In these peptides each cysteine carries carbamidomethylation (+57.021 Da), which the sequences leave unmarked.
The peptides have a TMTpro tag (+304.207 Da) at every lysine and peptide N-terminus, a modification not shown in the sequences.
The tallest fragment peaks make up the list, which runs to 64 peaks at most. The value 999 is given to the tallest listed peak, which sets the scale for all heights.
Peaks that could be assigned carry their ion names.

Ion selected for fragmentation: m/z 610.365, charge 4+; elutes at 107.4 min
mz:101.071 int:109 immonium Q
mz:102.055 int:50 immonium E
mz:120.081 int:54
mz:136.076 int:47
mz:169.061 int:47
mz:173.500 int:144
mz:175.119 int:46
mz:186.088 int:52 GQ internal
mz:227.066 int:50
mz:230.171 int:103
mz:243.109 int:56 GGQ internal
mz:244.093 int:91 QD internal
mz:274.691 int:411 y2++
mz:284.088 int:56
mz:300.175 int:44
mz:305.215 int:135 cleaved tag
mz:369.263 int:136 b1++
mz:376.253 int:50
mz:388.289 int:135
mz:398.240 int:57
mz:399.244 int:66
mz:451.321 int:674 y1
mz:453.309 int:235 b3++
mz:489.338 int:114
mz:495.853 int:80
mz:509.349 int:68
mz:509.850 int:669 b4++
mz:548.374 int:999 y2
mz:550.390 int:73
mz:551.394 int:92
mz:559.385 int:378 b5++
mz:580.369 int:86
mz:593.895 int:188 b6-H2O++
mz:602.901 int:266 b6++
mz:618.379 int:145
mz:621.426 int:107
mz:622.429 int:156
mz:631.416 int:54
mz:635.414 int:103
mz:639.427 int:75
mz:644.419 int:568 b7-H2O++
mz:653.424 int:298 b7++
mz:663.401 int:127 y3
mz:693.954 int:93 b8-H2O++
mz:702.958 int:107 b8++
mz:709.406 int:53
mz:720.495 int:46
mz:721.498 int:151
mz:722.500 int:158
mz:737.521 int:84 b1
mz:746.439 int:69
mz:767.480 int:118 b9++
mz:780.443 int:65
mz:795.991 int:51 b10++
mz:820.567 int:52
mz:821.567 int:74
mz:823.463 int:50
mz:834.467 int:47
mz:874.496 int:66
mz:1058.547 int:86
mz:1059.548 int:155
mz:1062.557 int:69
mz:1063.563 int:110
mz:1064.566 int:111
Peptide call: KPALVSTVEGGQDPK (0.99)
Calculated mass: 2437.4362 Da; Bond coverage: 12 of 14; Source protein: Protein RRP5 homolog (Pdcd11, Q6NS46); Organism: Mus musculus

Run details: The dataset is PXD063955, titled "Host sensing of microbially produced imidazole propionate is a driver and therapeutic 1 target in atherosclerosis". Organism(s): Mus musculus. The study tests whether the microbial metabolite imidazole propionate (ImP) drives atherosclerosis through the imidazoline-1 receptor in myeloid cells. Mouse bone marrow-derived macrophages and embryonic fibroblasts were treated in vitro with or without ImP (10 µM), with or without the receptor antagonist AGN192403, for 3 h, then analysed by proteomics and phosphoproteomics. The protease here was trypsin. Mass spectrometer Orbitrap Fusion, fragmentation HCD.